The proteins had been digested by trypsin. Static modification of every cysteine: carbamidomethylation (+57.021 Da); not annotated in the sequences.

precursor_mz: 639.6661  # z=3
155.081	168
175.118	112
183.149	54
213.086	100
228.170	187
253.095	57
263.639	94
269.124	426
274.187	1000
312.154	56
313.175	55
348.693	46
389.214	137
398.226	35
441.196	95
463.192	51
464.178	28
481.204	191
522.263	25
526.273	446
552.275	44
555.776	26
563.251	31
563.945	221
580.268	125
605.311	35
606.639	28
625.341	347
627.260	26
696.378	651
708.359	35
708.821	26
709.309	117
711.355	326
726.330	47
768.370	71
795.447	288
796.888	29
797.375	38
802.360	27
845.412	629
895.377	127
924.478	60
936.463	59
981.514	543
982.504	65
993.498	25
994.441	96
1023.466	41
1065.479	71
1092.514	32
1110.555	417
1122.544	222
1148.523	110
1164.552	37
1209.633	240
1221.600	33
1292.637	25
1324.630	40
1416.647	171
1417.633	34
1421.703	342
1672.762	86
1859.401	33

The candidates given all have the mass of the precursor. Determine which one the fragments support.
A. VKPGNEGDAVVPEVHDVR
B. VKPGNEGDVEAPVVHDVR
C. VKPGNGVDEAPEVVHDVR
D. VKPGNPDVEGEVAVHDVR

The answer is D. Matched b and y ions: 15 for A, 15 for B, 14 for C and 30 for D.

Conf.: 99%
Identified fragments:
155.081	internal-PG
175.118	y1
213.086	internal-PD
228.170	b2
253.095	internal-HD
263.639	y4^2
269.124	internal-PGN
274.187	y2
312.154	internal-PDV
313.175	y5^2
348.693	y6^2
389.214	y3
398.226	y7^2
441.196	internal-PDVE
481.204	internal-PGNPD
526.273	y4
555.776	y10^2
563.945	y16^3
580.268	internal-PGNPDV
605.311	y11^2
606.639	y17^3
625.341	y5
627.260	internal-PDVEGE
696.378	y6
708.359	b7
711.355	y13^2
768.370	y14^2
795.447	y7
796.888	y15^2
845.412	y16^2
924.478	y8
936.463	b9
981.514	y9
993.498	b10
1110.555	y10
1122.544	b11
1209.633	y11
1221.600	b12
1292.637	b13
1324.630	y12
1421.703	y13
1672.762	y16-NH3